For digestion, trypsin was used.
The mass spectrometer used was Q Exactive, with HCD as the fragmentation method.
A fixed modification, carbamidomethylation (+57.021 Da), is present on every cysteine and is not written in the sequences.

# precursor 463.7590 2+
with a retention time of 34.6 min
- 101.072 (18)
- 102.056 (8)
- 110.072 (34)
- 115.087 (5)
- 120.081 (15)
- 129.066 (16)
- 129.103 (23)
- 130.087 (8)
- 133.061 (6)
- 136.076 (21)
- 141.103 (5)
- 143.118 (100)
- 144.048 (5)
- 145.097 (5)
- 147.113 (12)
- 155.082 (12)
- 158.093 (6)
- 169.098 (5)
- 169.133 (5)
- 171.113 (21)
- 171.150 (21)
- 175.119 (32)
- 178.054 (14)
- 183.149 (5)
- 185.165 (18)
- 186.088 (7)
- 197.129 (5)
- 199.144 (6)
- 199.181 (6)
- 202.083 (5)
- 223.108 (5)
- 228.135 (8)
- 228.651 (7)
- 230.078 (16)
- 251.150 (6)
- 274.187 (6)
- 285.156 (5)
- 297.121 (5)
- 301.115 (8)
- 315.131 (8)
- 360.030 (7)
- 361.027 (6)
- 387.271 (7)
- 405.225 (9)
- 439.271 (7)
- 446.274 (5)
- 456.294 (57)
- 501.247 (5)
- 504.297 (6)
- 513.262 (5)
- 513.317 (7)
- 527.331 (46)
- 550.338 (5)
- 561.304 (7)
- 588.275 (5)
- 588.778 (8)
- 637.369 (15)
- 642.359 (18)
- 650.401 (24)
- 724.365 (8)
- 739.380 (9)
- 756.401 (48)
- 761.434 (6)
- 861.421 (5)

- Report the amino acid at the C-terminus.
  Arginine, written R.

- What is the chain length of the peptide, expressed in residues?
  The peptide has 9 residues.

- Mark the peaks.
  141.103 -> internal AP-CO, 143.118 -> a2, 158.093 -> y1-NH3, 169.098 -> internal AP, 171.113 -> b2, 175.119 -> y1, 202.083 -> internal ND-CO, 228.135 -> internal IN, 228.651 -> y4++, 230.078 -> internal ND, 285.156 -> b3, 301.115 -> internal NDA, 439.271 -> y4-NH3, 456.294 -> y4, 527.331 -> y5, 642.359 -> y6, 739.380 -> y7-NH3, 756.401 -> y7

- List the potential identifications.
    GINDAPALR (prob. 99%)

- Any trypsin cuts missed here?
  There are none.

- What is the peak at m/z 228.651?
  At m/z 228.651: y4++, corresponding to the last 4 residues (PALR), charge 2+.

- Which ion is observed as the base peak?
  m/z 143.118, ion a2, the first 2 residues (GI), charge 1+, minus CO.